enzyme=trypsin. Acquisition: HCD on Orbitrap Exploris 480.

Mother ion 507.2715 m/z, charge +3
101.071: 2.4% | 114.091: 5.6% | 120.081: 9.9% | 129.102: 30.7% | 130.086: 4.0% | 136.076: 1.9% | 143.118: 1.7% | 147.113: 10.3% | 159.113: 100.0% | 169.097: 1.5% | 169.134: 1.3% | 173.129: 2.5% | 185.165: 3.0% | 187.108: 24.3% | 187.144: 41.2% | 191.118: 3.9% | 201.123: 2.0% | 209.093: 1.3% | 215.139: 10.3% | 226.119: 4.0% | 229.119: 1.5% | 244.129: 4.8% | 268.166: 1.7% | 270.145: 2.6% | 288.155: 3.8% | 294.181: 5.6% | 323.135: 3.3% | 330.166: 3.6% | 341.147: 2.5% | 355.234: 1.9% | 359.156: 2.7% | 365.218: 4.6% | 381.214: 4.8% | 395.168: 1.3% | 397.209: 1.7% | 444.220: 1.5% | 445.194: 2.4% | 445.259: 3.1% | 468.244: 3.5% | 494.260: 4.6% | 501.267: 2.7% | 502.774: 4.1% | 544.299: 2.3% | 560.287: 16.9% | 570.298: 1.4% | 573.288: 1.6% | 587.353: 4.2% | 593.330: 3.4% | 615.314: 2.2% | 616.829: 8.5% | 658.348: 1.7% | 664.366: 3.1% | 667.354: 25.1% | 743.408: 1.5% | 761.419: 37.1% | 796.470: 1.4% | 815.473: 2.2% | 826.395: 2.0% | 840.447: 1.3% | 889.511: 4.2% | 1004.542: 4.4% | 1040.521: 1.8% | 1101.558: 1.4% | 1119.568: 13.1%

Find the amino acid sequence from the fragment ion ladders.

Given a precursor m/z of 507.2715 and a charge of 3+, the neutral mass equals 1518.793 Da.

The y series is read from the C-terminus and starts from water plus a proton (19.018):
y1 147.113: +128.095 = K
y2 294.181: +147.068 = F
y3 365.218: +71.037 = A
y5 593.330: +228.112 = a gap, perhaps D + L/I, or E + V, or M + P
y6 664.366: +71.036 = A
y7 761.419: +97.053 = P
y8 889.511: +128.092 = K
y9 1004.542: +115.031 = D
y10 1119.568: +115.026 = D
Subtract the last y ion from the whole peptide (MH+): 400.23 = a gap, not read here

b series, N-terminal residue first, counted from a proton (1.007):
b2 187.108: +186.101 = a gap, perhaps S + V
b3 288.155: +101.047 = T

From b 288.155, y 1119.568 and the neutral mass: 113.08 = L/I

Result: (186.101 Da)TLDDKPA(228.112 Da)AFK, incomplete where a mass is shown. Leu and Ile weigh the same, so both are written L.

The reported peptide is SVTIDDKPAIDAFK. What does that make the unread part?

SV accounts for the 186.101 gap (calc. 186.100).
ID accounts for the 228.112 gap (calc. 228.111).
Whole peptide: calculated 1518.793 Da, measured 1518.793.

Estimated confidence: very strong
Fragment matches: 159.113 [a2] | 187.144 [internal TI-CO] | 761.419 [y7] | 129.102 [y1-H2O] | 667.354 [y12^2] | 187.108 [b2] | 560.287 [y10^2] | 1119.568 [y10] | 215.139 [internal TI] | 147.113 [y1] | 120.081 [imm F] | 616.829 [y11^2] | 294.181 [y2] | 381.214 [y7^2] | 244.129 [internal DK] | 494.260 [y9-NH3^2] | 365.218 [y3] | 1004.542 [y9] | 889.511 [y8] | 502.774 [y9^2] | 130.086 [y1-NH3] | 288.155 [b3] | 330.166 [internal TID] | 468.244 [internal PAIDA] | 593.330 [y5] | 664.366 [y6] | 445.259 [y8^2] | 501.267 [parent-H2O^3] | 359.156 [internal DDK] | 270.145 [b3-H2O] | 173.129 [internal VT-CO] | 445.194 [internal TIDD] | 615.314 [internal PAIDAF] | 201.123 [internal VT] | 658.348 [y12-H2O^2] | 397.209 [internal PAID] | 169.097 [b2-H2O] | 229.119 [internal ID] | 743.408 [y7-H2O] | 1101.558 [y10-H2O]